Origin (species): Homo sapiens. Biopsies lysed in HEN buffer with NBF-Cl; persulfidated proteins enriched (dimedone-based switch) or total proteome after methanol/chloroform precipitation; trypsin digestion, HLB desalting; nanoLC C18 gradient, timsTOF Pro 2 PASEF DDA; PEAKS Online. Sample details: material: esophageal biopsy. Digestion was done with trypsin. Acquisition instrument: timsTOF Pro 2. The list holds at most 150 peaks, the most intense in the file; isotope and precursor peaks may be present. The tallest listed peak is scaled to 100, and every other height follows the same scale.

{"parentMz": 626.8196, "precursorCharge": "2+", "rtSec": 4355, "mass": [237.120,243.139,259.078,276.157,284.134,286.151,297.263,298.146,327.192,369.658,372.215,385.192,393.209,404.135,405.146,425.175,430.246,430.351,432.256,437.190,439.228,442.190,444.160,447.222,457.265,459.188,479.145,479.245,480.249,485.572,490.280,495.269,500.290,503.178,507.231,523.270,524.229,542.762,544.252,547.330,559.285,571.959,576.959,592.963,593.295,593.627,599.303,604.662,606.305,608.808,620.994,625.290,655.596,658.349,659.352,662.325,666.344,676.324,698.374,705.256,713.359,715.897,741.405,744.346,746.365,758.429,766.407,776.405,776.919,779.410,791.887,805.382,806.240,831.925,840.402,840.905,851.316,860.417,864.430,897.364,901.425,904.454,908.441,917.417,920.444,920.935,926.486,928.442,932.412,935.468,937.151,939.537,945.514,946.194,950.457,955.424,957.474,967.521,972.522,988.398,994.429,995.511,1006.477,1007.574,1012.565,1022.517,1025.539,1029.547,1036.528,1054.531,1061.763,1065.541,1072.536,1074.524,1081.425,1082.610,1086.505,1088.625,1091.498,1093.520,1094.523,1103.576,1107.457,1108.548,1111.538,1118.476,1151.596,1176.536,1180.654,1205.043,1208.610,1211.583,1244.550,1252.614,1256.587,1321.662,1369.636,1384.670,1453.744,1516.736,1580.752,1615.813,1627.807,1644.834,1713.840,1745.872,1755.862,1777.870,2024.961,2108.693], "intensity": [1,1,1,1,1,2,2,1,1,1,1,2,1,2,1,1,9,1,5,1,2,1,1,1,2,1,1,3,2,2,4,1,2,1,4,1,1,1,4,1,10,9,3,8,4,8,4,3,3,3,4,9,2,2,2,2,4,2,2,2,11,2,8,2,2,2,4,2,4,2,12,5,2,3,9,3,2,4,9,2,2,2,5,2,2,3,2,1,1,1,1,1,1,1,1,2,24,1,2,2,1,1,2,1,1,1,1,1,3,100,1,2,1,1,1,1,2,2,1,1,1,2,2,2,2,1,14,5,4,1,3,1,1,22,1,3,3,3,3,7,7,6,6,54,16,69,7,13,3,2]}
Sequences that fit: {"TPPPFPGEPWK": "very high, 99%"}
Modifications: none | Calculated mass: 1251.6288 Da | Precursor error: -3.3 ppm | Bonds covered: 8 of 10 | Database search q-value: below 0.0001 | From protein: Heat shock protein beta-8 (HSPB8, Q9UJY1) | Protein positions: 87-97 | Species: Homo sapiens | Order not shown by the fragments: P6-G7, W10-K11
Fragment annotation:
y3 +PWK 430.246
y4 +E 559.285
y6 +PG 713.359
y7 +F 860.417
y8 +P 957.474
y8²⁺ 479.245
y9 +P 1054.531
y10 +P 1151.596
b4 393.209
b9 920.444
y9-H2O 1036.528
b8-H2O 805.382